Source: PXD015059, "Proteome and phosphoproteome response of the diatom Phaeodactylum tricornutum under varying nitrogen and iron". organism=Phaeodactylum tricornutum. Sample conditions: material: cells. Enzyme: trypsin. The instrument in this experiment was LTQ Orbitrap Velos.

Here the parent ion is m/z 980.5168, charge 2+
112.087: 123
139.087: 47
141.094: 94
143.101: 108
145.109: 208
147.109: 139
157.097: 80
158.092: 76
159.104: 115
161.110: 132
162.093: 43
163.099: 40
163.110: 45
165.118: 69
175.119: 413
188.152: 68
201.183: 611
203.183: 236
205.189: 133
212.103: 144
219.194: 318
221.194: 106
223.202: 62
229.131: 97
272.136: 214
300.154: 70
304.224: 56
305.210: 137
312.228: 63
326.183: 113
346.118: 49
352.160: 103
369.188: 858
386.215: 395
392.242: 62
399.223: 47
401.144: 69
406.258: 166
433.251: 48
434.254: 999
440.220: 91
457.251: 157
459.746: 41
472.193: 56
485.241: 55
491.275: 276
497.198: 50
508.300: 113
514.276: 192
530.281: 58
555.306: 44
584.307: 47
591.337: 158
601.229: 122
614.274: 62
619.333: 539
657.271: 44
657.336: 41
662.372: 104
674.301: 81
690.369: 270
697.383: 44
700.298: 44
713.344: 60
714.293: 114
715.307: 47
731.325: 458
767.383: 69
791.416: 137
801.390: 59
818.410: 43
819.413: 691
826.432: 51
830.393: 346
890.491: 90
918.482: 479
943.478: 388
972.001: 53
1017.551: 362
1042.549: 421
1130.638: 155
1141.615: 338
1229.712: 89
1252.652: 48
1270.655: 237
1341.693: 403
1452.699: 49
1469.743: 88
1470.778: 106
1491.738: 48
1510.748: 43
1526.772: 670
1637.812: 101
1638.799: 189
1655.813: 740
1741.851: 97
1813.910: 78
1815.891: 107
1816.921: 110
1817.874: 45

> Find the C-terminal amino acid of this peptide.
Arginine, symbol R.

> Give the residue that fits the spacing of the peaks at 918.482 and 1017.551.
The separation is 99.069, consistent with valine (V) at residue mass 99.068.

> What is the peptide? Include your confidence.
[iTRAQ8plex]-EGQAEVVLVGC[Carbamidomethyl]GAPNR
P(correct): 99%
Alternatives: n/a

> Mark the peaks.
112.09: immonium R-17
157.10: internal-VG
158.09: y1-17
175.12: y1
212.10: internal-PN
272.14: y2-17
300.15: internal-AEV
305.21: tag ion
312.23: internal-VVL
346.12: internal-GC[Carbamidomethyl]GA
369.19: y3-17
386.22: y3
399.22: internal-AEVV
406.26: a1
434.25: b1
440.22: y4-17
457.25: y4
491.28: b2
514.28: y5
591.34: a3
619.33: b3
657.27: y6-17
662.37: a4
674.30: y6
690.37: b4
714.29: y7-17
731.33: y7
791.42: a5
819.41: b5
830.39: y8
890.49: a6
918.48: b6
943.48: y9
972.00: prec-17^2+
1017.55: b7
1042.55: y10
1130.64: b8
1141.62: y11
1229.71: b9
1252.65: y12-18
1270.66: y12
1341.69: y13
1469.74: y14
1526.77: y15

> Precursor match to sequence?
Theoretical m/z 980.5148; mass error +2.0 ppm.

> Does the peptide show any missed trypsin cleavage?
It has none.